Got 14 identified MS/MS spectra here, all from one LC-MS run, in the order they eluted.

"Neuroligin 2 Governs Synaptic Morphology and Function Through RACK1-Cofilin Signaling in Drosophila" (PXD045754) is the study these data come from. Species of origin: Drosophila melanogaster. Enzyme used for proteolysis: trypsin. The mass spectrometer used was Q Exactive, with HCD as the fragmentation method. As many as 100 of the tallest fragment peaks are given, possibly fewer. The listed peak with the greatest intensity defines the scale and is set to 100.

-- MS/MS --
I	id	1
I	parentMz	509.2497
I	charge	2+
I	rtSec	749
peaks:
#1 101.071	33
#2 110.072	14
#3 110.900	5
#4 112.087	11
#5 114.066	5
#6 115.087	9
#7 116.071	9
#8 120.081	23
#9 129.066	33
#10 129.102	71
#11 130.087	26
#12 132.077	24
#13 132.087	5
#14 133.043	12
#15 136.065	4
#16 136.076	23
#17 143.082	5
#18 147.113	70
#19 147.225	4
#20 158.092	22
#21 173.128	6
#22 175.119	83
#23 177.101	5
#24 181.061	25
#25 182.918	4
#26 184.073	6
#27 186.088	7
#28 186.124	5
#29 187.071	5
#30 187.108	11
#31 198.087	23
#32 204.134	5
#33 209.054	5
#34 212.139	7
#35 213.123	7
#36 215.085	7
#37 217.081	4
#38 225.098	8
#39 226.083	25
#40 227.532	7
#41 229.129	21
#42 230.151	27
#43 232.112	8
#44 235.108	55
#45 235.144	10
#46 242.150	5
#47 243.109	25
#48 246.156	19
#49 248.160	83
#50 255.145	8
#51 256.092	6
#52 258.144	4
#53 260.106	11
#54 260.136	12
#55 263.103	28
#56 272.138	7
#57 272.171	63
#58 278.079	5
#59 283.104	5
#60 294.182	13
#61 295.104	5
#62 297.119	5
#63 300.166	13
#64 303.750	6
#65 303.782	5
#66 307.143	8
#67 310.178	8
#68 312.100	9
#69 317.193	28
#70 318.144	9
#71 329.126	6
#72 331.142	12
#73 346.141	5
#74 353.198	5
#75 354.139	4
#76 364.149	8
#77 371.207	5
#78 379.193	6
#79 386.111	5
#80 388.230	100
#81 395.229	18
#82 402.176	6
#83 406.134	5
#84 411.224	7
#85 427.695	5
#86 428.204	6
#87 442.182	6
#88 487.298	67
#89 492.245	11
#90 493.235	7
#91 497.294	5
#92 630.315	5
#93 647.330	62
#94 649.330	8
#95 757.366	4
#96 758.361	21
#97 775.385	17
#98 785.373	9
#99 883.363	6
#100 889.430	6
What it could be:
  GANQC[+57.0215]VAAAR	very strong, 99%
PTMs: carbamidomethylation on C5
Error: +2.6 ppm
Cleavages seen: 8 of 9
Source protein: Ribokinase (Dmel\CG13369, O77425)
Peak assignments:
101.071  a2
112.087  imm R-NH3
129.066  b2
133.043  imm C(cam)
158.092  y1-NH3
175.119  y1
225.098  b3-H2O
226.083  b3-NH3
229.129  y2-NH3
242.150  int. VAA
243.109  b3
246.156  y2
300.166  y3-NH3
317.193  y3
331.142  int. C[+57.0215]VA
354.139  b4-NH3
371.207  y4-NH3
388.230  y4
487.298  y5
647.330  y6
758.361  y7-NH3
775.385  y7
889.430  y8

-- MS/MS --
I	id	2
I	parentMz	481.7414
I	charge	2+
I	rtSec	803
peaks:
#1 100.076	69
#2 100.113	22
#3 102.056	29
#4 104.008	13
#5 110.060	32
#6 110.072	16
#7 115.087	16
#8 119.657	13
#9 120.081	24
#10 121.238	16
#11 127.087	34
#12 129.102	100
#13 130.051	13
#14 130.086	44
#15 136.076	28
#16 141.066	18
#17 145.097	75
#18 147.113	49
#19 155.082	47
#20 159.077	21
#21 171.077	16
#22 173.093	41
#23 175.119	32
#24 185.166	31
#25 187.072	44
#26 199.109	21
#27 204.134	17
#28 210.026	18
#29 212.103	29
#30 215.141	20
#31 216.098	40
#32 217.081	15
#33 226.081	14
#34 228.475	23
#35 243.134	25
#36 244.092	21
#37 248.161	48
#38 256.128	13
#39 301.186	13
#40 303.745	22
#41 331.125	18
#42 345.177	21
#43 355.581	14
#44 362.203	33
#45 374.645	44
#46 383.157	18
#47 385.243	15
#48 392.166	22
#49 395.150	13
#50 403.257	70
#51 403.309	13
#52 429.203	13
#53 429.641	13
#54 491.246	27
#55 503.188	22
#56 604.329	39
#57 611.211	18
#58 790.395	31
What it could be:
  ATGELENTK	very strong, 99%
PTMs: none
Error: -3.5 ppm
Cleavages seen: 6 of 8
Source protein: Proteasome-associated protein ECM29 homolog (CG8858, Q9V677)
Peak assignments:
102.056  imm E
129.102  y1-H2O
130.086  y1-NH3
145.097  a2
147.113  y1
155.082  b2-H2O
173.093  b2
212.103  b3-H2O
248.161  y2
345.177  y3-NH3
362.203  y3
491.246  y4
604.329  y5
790.395  y7

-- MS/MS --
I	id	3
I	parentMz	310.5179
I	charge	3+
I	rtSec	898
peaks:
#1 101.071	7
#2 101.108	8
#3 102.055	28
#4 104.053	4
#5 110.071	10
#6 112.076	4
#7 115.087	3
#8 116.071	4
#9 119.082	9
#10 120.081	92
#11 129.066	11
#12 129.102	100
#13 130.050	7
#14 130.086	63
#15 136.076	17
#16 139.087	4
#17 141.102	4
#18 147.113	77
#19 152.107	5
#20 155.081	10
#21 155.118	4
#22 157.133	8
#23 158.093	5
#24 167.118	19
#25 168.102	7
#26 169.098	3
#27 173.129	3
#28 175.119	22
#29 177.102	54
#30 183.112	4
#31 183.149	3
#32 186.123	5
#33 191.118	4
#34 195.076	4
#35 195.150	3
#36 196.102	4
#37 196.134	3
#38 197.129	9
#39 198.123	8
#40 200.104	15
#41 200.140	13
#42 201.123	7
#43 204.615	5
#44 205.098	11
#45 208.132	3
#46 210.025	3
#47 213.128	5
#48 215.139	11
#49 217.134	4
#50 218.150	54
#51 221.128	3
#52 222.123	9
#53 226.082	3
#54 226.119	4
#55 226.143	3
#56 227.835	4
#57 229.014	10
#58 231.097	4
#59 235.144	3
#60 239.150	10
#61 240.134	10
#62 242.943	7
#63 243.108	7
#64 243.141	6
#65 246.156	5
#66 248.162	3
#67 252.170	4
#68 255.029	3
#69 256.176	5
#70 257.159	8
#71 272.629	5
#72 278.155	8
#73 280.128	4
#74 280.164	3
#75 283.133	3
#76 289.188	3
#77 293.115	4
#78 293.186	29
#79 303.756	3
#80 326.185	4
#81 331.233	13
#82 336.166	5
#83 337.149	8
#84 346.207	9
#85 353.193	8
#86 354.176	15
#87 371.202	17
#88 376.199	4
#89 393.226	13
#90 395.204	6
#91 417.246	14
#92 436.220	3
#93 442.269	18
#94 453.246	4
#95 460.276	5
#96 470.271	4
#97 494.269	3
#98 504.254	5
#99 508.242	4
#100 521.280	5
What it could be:
  KQNVELAK	very strong, 99%
PTMs: none
Error: -2.5 ppm
Cleavages seen: 6 of 7
Source protein: Large ribosomal subunit protein uL4 (RpL4, P09180)
Peak assignments:
101.071  imm Q
101.108  a1
102.055  imm E
120.081  b2-H2O 2+
129.102  y1-H2O
130.086  y1-NH3
147.113  y1
177.102  b3-H2O 2+
200.140  y2-H2O
201.123  y2-NH3
218.150  y2
239.150  b2-H2O
240.134  b2-NH3
243.108  int. QN
257.159  b2
331.233  y3
353.193  b3-H2O
354.176  b3-NH3
371.202  b3
442.269  y4-H2O
453.246  b4-NH3
460.276  y4
470.271  b4

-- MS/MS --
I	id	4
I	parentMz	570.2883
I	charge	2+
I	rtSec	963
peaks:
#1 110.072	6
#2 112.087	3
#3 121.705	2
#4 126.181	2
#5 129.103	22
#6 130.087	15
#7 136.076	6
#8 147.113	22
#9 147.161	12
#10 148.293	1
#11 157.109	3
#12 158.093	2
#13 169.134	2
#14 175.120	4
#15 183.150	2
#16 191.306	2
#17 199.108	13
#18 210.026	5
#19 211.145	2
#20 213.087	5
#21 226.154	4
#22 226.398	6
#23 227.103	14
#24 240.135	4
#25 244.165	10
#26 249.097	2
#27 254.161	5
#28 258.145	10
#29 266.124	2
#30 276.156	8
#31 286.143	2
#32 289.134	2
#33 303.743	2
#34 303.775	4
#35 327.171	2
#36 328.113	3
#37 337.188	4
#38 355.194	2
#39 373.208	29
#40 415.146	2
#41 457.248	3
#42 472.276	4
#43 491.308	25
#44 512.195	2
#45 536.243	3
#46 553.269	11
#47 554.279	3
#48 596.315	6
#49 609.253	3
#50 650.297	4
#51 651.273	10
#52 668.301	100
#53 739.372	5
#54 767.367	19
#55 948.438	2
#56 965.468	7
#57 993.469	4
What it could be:
  RPSPDDVPEK	very strong, 99%
PTMs: none
Error: +0.2 ppm
Cleavages seen: 6 of 9
Source protein: Arylalkylamine N-acetyltransferase 1 (speck, Q94521)
Peak assignments:
112.087  imm R-NH3
129.103  y1-H2O
130.087  y1-NH3
147.113  y1
199.108  int. PE-CO
213.087  int. PD
227.103  int. PE
254.161  b2
258.145  y2-H2O
276.156  y2
328.113  int. PDD
355.194  y3-H2O
373.208  y3
415.146  int. SPDD
472.276  y4
512.195  int. PSPDD
536.243  b5-NH3
553.269  b5
651.273  b6-NH3
668.301  b6
739.372  a7
767.367  b7
965.468  a9
993.469  b9

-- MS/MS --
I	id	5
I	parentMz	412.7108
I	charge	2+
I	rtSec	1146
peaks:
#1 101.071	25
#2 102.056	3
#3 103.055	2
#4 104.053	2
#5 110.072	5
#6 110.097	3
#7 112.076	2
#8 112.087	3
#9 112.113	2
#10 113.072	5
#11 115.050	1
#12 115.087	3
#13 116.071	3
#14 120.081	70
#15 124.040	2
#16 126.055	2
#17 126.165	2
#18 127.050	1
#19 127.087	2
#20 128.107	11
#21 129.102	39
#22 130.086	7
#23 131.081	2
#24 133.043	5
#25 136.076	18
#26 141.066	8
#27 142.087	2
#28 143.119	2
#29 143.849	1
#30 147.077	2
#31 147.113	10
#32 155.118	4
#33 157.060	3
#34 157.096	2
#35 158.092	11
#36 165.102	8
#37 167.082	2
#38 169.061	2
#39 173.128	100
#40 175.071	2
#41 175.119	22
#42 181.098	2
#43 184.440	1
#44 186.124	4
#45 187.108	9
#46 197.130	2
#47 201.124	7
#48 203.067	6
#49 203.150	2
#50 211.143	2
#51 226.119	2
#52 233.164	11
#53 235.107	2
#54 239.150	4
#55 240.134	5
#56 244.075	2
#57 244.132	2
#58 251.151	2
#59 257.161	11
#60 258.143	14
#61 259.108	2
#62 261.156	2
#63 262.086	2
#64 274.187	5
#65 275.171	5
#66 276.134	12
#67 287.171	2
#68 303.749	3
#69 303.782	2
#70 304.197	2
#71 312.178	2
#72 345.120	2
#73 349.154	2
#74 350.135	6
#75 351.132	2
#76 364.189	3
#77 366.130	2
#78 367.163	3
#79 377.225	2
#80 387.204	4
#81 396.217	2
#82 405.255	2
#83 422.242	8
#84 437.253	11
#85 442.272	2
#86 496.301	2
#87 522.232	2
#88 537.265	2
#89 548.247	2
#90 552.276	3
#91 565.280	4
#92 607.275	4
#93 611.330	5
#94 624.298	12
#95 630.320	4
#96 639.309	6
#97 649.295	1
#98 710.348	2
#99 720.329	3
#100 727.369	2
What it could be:
  TVSDFQK	very strong, 99%
PTMs: none
Error: -0.6 ppm
Cleavages seen: 5 of 6
Source protein: FI20020p1 (Nt5c, A1Z7V9)
Peak assignments:
101.071  imm Q
120.081  imm F
129.102  y1-H2O
130.086  y1-NH3
147.113  y1
173.128  a2
201.124  b2
257.161  y2-H2O
258.143  y2-NH3
275.171  y2
350.135  int. SDF
422.242  y3
537.265  y4
607.275  y5-NH3
624.298  y5

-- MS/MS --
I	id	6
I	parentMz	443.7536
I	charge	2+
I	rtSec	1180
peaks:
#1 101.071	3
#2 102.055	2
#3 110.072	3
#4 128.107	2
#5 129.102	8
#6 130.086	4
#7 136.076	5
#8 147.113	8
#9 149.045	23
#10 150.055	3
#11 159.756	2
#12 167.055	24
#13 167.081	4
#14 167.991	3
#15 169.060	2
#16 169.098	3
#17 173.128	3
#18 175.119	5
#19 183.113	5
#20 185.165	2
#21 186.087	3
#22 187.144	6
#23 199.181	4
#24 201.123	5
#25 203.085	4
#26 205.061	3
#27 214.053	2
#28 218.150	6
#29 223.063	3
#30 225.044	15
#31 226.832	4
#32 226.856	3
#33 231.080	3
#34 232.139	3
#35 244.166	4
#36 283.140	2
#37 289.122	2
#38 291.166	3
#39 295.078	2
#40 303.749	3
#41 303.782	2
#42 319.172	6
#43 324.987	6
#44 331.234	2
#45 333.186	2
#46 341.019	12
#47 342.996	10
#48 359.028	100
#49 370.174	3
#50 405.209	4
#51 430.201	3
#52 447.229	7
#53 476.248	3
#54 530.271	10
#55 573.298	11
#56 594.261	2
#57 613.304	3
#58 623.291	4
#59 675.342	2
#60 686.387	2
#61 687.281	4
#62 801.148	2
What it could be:
  VTIPANSGK	strong, 90%
PTMs: none
Error: +0.8 ppm
Cleavages seen: 6 of 8
Peak assignments:
129.102  y1-H2O
130.086  y1-NH3
147.113  y1
173.128  a2
183.113  b2-H2O
201.123  b2
291.166  y3
405.209  y4
476.248  y5
573.298  y6
686.387  y7

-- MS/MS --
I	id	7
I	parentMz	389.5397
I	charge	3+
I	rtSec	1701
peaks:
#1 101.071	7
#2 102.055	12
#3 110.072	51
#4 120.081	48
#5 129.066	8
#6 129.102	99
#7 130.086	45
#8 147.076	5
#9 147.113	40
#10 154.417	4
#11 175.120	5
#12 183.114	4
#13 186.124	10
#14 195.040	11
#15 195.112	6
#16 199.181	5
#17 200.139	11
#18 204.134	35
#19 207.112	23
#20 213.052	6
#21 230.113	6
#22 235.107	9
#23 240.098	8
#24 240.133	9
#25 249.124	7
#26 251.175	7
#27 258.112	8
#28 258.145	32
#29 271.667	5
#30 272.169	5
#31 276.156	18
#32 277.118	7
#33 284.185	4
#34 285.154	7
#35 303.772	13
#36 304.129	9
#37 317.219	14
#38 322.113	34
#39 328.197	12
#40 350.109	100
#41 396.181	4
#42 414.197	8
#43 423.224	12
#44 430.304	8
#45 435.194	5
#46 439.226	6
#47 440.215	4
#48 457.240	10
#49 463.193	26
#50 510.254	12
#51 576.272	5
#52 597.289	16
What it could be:
  AKQELSSFEK	very strong, 99%
PTMs: none
Error: -0.5 ppm
Cleavages seen: 8 of 9
Peak assignments:
101.071  imm Q
102.055  imm E
120.081  imm F
129.102  y1-H2O
130.086  y1-NH3
147.113  y1
183.114  b2-NH3
200.139  b2
258.145  y2-H2O
276.156  y2
328.197  b3
423.224  y3
439.226  b4-H2O
440.215  b4-NH3
457.240  b4
510.254  y4
597.289  y5

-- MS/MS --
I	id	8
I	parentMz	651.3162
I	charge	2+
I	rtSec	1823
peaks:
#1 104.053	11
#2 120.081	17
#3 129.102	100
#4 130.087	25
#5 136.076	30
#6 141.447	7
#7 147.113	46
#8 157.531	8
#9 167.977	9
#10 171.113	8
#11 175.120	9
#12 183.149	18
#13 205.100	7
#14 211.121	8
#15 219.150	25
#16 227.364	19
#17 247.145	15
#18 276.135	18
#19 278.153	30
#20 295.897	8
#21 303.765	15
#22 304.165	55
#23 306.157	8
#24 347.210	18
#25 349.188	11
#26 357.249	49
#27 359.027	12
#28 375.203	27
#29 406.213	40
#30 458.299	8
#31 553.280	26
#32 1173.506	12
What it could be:
  KSMSSYC[+57.0215]TPLK	strong, 90%
PTMs: carbamidomethylation on C7
Error: +1.8 ppm
Cleavages seen: 4 of 10
Source protein: Calcium-transporting ATPase sarcoplasmic/endoplasmic reticulum type (SERCA, P22700)
Peak assignments:
104.053  imm M
129.102  y1-H2O
130.087  y1-NH3
136.076  imm Y
147.113  y1
357.249  y3
458.299  y4
1173.506  y10

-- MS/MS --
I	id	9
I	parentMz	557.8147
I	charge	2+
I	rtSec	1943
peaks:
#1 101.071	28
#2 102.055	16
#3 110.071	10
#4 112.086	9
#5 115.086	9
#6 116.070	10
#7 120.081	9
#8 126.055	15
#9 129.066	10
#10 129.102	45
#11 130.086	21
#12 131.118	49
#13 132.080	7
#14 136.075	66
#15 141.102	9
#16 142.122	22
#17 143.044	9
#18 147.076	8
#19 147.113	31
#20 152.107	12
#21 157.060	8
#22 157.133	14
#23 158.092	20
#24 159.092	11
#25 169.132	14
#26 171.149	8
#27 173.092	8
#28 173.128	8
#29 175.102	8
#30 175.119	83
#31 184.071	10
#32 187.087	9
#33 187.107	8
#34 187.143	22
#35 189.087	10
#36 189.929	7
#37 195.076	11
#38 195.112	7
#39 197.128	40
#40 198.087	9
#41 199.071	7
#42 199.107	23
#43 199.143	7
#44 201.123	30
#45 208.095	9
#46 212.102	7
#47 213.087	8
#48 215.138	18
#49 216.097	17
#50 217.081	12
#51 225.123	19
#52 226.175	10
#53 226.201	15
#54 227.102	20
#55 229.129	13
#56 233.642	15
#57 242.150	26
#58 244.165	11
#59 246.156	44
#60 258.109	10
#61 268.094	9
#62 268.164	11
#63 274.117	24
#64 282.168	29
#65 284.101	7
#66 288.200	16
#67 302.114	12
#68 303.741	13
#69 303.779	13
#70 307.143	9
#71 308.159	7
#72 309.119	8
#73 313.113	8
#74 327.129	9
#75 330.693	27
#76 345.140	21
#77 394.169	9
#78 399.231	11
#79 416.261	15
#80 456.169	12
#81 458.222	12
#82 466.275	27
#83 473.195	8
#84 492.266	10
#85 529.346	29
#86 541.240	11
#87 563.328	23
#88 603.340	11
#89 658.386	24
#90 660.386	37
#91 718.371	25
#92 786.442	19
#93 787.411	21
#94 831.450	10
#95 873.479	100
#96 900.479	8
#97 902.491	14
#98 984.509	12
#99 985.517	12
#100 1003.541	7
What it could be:
  IQSQEIQIR	very strong, 99%
PTMs: none
Error: +0.6 ppm
Cleavages seen: 7 of 8
Source protein: Dynein heavy chain, cytoplasmic (Dhc64C, P37276)
Peak assignments:
101.071  imm Q
102.055  imm E
112.086  imm R-NH3
158.092  y1-NH3
175.119  y1
225.123  b2-NH3
242.150  b2
288.200  y2
327.129  int. SQE-H2O
345.140  int. SQE
399.231  y3-NH3
416.261  y3
458.222  int. SQEI
473.195  int. QSQE
492.266  y8-H2O 2+
529.346  y4
658.386  y5
786.442  y6
873.479  y7
984.509  y8-NH3
985.517  y8-NH3 M+1

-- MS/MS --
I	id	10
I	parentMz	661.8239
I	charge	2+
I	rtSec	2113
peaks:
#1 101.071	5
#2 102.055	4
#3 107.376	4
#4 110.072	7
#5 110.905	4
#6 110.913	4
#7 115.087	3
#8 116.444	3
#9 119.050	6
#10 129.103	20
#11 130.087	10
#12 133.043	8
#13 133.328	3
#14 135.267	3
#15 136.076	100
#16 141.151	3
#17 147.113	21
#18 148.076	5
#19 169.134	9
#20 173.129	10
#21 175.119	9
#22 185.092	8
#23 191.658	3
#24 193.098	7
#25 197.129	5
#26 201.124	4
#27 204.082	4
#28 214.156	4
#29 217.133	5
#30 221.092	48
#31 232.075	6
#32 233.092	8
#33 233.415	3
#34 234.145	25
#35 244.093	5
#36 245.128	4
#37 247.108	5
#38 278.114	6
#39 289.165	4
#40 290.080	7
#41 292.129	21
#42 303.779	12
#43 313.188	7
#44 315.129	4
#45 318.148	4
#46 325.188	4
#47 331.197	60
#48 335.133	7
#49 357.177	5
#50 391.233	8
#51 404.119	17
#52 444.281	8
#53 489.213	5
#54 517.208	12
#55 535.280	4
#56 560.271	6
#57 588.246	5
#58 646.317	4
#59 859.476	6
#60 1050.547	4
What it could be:
  YGAAC[+57.0215]ENIIPSK	very strong, 99%
PTMs: carbamidomethylation on C5
Error: -0.3 ppm
Cleavages seen: 6 of 11
Source protein: HL01515p (Dmel\CG5973, Q9VM11)
Peak assignments:
102.055  imm E
129.103  y1-H2O
130.087  y1-NH3
133.043  imm C(cam)
136.076  imm Y
147.113  y1
185.092  int. PS
193.098  a2
204.082  int. AC[+57.0215]-CO
221.092  b2
232.075  int. AC[+57.0215]
234.145  y2
244.093  int. EN
290.080  int. C[+57.0215]E
292.129  b3
313.188  y3-H2O
331.197  y3
357.177  int. ENI
444.281  y4
517.208  int. C[+57.0215]ENI

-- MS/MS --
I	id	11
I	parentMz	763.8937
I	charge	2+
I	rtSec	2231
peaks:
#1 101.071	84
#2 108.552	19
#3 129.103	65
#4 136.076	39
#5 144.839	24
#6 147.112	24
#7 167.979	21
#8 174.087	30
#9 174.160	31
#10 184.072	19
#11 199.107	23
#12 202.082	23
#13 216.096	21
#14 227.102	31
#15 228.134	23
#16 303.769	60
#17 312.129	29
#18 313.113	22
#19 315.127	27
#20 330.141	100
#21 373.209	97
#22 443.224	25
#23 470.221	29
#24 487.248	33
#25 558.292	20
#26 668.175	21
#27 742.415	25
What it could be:
  NSQLVQDAIANPEK	very strong, 99%
PTMs: none
Error: -0.5 ppm
Cleavages seen: 8 of 13
Source protein: alpha-glucosidase (CD98hc, A0A0B4KGE4)
Peak assignments:
101.071  imm Q
129.103  y1-H2O
147.112  y1
174.087  a2
184.072  b2-H2O
199.107  int. PE-CO
202.082  b2
216.096  int. SQ
227.102  int. PE
228.134  int. VQ
312.129  b3-H2O
313.113  b3-NH3
315.127  int. QDA
330.141  b3
373.209  y3
443.224  b4
470.221  y4-NH3
487.248  y4
558.292  y5
742.415  y7

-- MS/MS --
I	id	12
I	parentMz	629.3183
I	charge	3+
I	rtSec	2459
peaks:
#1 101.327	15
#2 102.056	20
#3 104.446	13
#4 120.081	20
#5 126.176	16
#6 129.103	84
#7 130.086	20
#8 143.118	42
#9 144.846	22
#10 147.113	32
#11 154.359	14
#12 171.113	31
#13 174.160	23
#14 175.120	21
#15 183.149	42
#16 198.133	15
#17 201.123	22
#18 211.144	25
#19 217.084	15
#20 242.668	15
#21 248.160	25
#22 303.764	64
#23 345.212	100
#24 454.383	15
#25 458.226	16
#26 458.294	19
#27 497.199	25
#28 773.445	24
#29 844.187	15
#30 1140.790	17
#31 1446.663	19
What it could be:
  AVNSEGESEPLVTDIPTK	strong, 90%
PTMs: none
Error: +0.8 ppm
Cleavages seen: 6 of 17
Source protein: Bent, isoform F (bt, D1YSG0)
Peak assignments:
102.056  imm E
129.103  y1-H2O
130.086  y1-NH3
143.118  a2
147.113  y1
171.113  b2
248.160  y2
345.212  y3
458.294  y4
773.445  y7

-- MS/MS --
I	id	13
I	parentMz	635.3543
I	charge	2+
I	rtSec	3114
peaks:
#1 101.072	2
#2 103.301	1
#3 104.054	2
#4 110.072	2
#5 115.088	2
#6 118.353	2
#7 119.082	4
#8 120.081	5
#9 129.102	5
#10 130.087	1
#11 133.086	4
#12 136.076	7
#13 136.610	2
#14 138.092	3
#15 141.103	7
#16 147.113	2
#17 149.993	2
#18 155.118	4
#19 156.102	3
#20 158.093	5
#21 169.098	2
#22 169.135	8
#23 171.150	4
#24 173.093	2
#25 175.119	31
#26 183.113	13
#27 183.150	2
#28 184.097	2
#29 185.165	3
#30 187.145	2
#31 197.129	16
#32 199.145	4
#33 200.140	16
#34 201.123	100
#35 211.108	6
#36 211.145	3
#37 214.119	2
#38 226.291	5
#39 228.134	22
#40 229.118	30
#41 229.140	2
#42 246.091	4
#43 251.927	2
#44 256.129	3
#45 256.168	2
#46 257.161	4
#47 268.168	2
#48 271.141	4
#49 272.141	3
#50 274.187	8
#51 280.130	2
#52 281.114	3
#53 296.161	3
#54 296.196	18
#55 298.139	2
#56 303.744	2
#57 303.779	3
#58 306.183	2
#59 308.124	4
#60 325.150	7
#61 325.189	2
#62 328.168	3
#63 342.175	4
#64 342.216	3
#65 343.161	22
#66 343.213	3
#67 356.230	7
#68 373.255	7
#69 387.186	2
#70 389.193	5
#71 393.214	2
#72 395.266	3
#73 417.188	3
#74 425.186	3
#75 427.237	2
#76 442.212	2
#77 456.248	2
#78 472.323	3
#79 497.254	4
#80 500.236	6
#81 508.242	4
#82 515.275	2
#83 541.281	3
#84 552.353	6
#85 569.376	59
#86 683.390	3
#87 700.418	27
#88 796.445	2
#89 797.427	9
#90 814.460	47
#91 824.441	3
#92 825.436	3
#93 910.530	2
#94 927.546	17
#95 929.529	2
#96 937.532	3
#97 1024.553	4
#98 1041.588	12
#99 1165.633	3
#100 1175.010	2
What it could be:
  DLNLNMPVVVR	very strong, 99%
PTMs: none
Error: +2.3 ppm
Cleavages seen: 9 of 10
Source protein: Succinate--CoA ligase [ADP-forming] subunit beta, mitochondrial (ScsbetaA, Q95U38)
Peak assignments:
104.054  imm M
158.093  y1-NH3
169.135  int. PV-CO
171.150  int. VV-CO
175.119  y1
197.129  int. PV
199.145  int. VV
200.140  int. LN-CO
201.123  a2
211.108  b2-H2O
228.134  int. LN
229.118  b2
246.091  int. NM
257.161  y2-NH3
274.187  y2
296.196  int. PVV
325.150  b3-H2O
328.168  int. MPV
342.175  int. NLN
343.161  b3
356.230  y3-NH3
373.255  y3
395.266  int. PVVV
427.237  int. MPVV
442.212  int. NMPV
456.248  b4
472.323  y4
552.353  y5-NH3
569.376  y5
683.390  y6-NH3
700.418  y6
797.427  y7-NH3
814.460  y7
927.546  y8
1024.553  y9-NH3
1041.588  y9

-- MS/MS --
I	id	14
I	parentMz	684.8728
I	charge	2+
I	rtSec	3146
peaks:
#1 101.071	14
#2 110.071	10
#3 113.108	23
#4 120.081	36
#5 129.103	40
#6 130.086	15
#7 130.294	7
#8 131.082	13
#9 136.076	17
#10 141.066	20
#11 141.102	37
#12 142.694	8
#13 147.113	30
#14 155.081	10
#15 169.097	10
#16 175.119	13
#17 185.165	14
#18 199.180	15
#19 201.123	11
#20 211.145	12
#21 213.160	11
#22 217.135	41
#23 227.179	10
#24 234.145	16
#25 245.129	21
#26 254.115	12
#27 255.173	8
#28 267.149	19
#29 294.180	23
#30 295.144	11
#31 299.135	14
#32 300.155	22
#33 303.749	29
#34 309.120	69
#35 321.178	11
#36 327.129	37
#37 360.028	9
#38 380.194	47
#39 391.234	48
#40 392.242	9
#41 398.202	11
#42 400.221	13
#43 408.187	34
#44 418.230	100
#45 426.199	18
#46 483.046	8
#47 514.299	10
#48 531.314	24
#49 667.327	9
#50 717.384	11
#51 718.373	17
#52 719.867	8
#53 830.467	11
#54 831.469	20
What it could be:
  [-17.0265]-QGASVILADLPSSK	very strong, 99%
PTMs: cyclisation to pyroglutamate on the N-terminus
Error: +1.0 ppm
Cleavages seen: 9 of 13
Source protein: 3-hydroxyacyl-CoA dehydrogenase type-2 (scu, O18404)
Peak assignments:
101.071  imm Q
129.103  y1-H2O
130.086  y1-NH3
141.066  a2
147.113  y1
234.145  y2
299.135  a4
300.155  int. LAD
309.120  b4-H2O
321.178  y3
327.129  b4
398.202  a5
400.221  y4-H2O
408.187  b5-H2O
418.230  y4
426.199  b5
531.314  y5
717.384  y7
830.467  y8